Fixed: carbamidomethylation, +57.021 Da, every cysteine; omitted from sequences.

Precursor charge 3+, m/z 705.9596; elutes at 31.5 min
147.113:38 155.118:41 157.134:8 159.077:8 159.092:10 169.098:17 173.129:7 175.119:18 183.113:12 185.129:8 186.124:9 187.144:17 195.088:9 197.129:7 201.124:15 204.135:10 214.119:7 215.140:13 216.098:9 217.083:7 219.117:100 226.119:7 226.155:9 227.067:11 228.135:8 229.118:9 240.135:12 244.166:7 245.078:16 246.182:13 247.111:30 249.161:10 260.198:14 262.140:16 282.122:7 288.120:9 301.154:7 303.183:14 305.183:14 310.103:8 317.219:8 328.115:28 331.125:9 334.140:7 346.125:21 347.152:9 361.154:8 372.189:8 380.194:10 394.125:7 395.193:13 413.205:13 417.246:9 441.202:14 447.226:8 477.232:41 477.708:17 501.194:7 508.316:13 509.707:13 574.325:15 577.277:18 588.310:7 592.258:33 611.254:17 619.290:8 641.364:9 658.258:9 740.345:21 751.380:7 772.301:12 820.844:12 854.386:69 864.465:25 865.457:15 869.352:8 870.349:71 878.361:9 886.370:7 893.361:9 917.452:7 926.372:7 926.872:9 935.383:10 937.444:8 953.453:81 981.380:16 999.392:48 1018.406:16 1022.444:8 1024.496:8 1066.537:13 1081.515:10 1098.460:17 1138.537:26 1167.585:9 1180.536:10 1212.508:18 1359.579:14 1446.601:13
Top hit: M[Oxidation]VNN[Deamidated]GHSFNVEYDDSQDK, 0.98
Chemical formula: C87H126N24O36S
Monoisotopic mass: 2114.8487 Da
Cleavages seen: 13 of 17
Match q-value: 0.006
Protein match: Carbonic anhydrase 2 (CA2, P00921)
Residues: 59-76
Order not fixed by the main ion series: M1-V2, G5-H6, Y12-D13, S15-Q16
Labelled peaks: 147.113 (y1); 183.113 (b2-CH4SO); 219.117 (a2); 247.111 (b2); 262.140 (y2); 282.122 (internal GHS); 288.120 (y5-NH3++); 331.125 (internal DSQ); 361.154 (b3); 372.189 (y3-H2O); 394.125 (internal YDD); 477.232 (y4); 501.194 (b9-NH3++); 509.707 (b9++); 592.258 (y5); 820.844 (y14++); 869.352 (y15-H2O++); 870.349 (y7); 878.361 (y15++); 926.372 (y16-H2O++); 926.872 (y16-NH3++); 935.383 (y16++); 981.380 (y8-H2O); 999.392 (y8); 1018.406 (b9); 1098.460 (y9); 1212.508 (y10); 1359.579 (y11); 1446.601 (y12)

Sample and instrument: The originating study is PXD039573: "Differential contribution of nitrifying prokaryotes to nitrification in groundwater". The material is from Escherichia coli. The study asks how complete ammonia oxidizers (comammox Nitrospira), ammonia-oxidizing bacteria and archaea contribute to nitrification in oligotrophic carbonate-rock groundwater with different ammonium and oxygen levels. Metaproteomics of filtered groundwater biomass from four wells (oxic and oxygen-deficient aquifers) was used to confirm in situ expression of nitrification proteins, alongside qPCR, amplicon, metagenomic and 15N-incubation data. Sample conditions: material: groundwater filter biomass (0.2 µm); setting: karstic carbonate rock aquifer groundwater; extract: phenol-chloroform protein extract, in-gel tryptic digest. Proteolysis was carried out with trypsin. The peptide ions were fragmented by HCD; the mass spectrometer was Q Exactive HF.